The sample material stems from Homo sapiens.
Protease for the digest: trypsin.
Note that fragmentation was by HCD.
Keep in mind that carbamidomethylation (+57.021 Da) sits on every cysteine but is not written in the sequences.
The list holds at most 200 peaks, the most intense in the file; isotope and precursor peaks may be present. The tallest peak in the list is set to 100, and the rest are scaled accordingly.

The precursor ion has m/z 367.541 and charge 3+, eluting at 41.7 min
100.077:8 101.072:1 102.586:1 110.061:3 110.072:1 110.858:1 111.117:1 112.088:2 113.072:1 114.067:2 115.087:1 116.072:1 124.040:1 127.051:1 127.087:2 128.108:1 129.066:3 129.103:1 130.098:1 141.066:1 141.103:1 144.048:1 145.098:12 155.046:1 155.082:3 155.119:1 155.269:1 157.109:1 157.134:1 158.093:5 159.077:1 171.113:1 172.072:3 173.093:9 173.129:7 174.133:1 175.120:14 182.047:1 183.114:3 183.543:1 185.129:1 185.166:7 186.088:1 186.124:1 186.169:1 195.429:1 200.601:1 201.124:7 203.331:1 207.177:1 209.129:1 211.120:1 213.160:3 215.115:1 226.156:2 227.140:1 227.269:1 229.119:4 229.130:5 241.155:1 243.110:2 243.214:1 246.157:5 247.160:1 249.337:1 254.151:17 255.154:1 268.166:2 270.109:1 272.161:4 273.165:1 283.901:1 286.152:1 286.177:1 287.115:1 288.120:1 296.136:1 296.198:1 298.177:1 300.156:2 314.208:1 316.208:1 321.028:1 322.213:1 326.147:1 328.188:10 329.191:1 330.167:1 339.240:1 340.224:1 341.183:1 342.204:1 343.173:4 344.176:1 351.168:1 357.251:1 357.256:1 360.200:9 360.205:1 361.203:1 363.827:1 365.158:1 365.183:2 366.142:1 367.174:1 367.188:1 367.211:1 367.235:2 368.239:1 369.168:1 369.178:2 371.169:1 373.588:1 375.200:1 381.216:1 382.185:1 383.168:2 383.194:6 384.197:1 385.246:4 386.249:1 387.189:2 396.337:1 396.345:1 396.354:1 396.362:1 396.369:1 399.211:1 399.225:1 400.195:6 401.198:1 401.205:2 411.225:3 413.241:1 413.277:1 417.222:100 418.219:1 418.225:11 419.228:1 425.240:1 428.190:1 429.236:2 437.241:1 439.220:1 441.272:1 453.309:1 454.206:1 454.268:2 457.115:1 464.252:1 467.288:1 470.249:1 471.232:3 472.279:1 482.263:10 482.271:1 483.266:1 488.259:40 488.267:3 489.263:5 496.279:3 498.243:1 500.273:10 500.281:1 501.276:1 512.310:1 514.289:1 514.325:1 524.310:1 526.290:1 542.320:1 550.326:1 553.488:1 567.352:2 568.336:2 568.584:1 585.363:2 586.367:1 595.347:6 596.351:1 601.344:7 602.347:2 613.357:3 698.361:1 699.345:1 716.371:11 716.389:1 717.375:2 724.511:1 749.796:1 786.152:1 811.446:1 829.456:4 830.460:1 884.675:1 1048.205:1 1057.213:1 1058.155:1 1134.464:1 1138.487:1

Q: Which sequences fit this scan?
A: ATVLDLAGNAR (0.99)

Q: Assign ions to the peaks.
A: int(AG-CO) = 101.07, imm. R-NH3 = 112.09, int(AG) = 129.07, a2 = 145.10, b2-H2O = 155.08, y1-H2O = 157.11, int(LA-CO) = 157.13, y1-NH3 = 158.09, int(GN) = 172.07, b2 = 173.09, int(TV-CO) = 173.13, int(TV-CO) M+1 = 174.13, y1 = 175.12, int(TV-H2O) = 183.11, int(LA) = 185.13, int(VL-CO) = 185.17, int(NA) = 186.09, int(VL-CO) M+1 = 186.17, y4-NH3++ = 200.60, int(TV) = 201.12, int(VL) = 213.16, int(LD) = 229.12, y2-NH3 = 229.13, int(AGN) = 243.11, y2 = 246.16, y2 M+1 = 247.16, b3-H2O = 254.15, b3-H2O M+1 = 255.15, b3 = 272.16, b3 M+1 = 273.17, int(TVL-H2O) = 296.20, int(DLA) = 300.16, int(TVL) = 314.21, int(VLD) = 328.19, int(VLD) M+1 = 329.19, int(LDL) = 342.20, y3-NH3 = 343.17, y3-NH3 M+1 = 344.18, a4 = 357.25, y3 = 360.20, y3 M+1 = 361.20, b4 = 385.25, b4 M+1 = 386.25, y4-H2O = 399.21, y4-NH3 = 400.20, y4-NH3 M+1 = 401.20, int(LDLA) = 413.24, y4 = 417.22, y4 M+1 = 418.23, y4 M+2 = 419.23, int(TVLD) = 429.24, int(VLDL) = 441.27, y5-NH3 = 471.23, a5 = 472.28, b5-H2O = 482.26, b5-H2O M+1 = 483.27, y5 = 488.26, y5 M+1 = 489.26, b5 = 500.27, b5 M+1 = 501.28, a6 = 585.36, a6 M+1 = 586.37, b6-H2O = 595.35, b6-H2O M+1 = 596.35, y6 = 601.34, y6 M+1 = 602.35, b6 = 613.36, y7-H2O = 698.36, y7-NH3 = 699.35, y7 = 716.37, y7 M+1 = 717.38, y8-H2O = 811.45, y8 = 829.46, y8 M+1 = 830.46